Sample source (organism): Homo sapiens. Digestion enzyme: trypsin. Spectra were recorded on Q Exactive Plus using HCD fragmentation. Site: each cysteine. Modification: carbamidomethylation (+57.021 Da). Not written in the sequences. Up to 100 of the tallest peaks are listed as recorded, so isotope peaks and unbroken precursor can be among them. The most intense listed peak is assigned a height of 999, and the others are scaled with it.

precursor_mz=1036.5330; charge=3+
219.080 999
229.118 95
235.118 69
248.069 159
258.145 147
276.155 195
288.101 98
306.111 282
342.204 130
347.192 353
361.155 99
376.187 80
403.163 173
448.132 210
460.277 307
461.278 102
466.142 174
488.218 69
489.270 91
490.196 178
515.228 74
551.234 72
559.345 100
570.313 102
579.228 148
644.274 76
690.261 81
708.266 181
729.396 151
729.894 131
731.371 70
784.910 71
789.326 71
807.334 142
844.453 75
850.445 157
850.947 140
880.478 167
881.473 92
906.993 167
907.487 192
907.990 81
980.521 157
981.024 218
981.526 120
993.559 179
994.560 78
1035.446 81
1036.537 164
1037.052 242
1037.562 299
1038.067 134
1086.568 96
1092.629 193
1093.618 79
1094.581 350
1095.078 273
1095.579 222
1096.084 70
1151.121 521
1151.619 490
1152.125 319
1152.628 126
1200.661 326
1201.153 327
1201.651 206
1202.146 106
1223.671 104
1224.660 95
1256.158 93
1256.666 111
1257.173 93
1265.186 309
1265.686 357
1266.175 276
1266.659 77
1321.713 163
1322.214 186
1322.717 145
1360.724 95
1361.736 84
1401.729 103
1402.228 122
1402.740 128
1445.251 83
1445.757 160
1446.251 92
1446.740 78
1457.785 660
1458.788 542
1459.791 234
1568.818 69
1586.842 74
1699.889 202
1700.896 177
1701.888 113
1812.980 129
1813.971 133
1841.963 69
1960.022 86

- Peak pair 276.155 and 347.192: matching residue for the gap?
  With a residue mass of 71.037, alanine (A) matches the gap of 71.037.

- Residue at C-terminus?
  K, that is, lysine.

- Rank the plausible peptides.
  M[+15.9949]ASCLEVLDLFLNQPHMVLSSFVLAEK
Certainty: near certain, 99%
Alternatives: none in contention

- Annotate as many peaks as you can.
  276.155 -> y2, 347.192 -> y3, 460.277 -> y4, 559.345 -> y5, 880.478 -> y8, 993.559 -> y9, 1092.629 -> y10, 1223.671 -> y11, 1360.724 -> y12, 1457.785 -> y13, 729.396 -> y13 2+, 1699.889 -> y15, 850.445 -> y15 2+, 1812.980 -> y16, 906.993 -> y16 2+, 1960.022 -> y17, 980.521 -> y17 2+, 1094.581 -> y19 2+, 1151.121 -> y20 2+, 1200.661 -> y21 2+, 1265.186 -> y22 2+, 1321.713 -> y23 2+, 1401.729 -> y24 2+, 1445.251 -> y25 2+, 219.080 -> b2, 306.111 -> b3, 466.142 -> b4, 579.228 -> b5, 708.266 -> b6, 807.334 -> b7, 258.145 -> y2-H2O, 1568.818 -> y14-NH3, 784.910 -> y14-NH3 2+, 1256.158 -> y22-H2O 2+, 288.101 -> b3-H2O, 448.132 -> b4-H2O, 515.228 -> b5-CH4SO, 644.274 -> b6-CH4SO, 690.261 -> b6-H2O, 789.326 -> b7-H2O, 551.234 -> a5, 229.118 -> internal-EV, 235.118 -> internal-PH, 248.069 -> internal-SC, 342.204 -> internal-LEV, 361.155 -> internal-SCL, 376.187 -> internal-DLF, 403.163 -> internal-CLE, 489.270 -> internal-LDLF, 490.196 -> internal-SCLE, 461.278 -> y4 isotope, 729.894 -> y13 2+ isotope, 850.947 -> y15 2+ isotope, 881.473 -> y8 isotope, 907.487 -> y16 2+ isotope, 907.990 -> y16 2+ 2nd isotope, 981.024 -> y17 2+ isotope, 981.526 -> y17 2+ 2nd isotope, 994.560 -> y9 isotope, 1095.078 -> y19 2+ isotope, 1095.579 -> y19 2+ 2nd isotope, 1096.084 -> y19 2+ 3rd isotope, 1151.619 -> y20 2+ isotope, 1152.125 -> y20 2+ 2nd isotope, 1152.628 -> y20 2+ 3rd isotope, 1201.153 -> y21 2+ isotope, 1201.651 -> y21 2+ 2nd isotope, 1202.146 -> y21 2+ 3rd isotope, 1256.666 -> y22-H2O 2+ isotope, 1257.173 -> y22-H2O 2+ 2nd isotope, 1265.686 -> y22 2+ isotope, 1322.214 -> y23 2+ isotope, 1322.717 -> y23 2+ 2nd isotope, 1361.736 -> y12 isotope, 1402.228 -> y24 2+ isotope, 1402.740 -> y24 2+ 2nd isotope, 1445.757 -> y25 2+ isotope, 1446.251 -> y25 2+ 2nd isotope, 1446.740 -> y25 2+ 3rd isotope, 1458.788 -> y13 isotope, 1459.791 -> y13 2nd isotope, 1700.896 -> y15 isotope, 1701.888 -> y15 2nd isotope, 1813.971 -> y16 isotope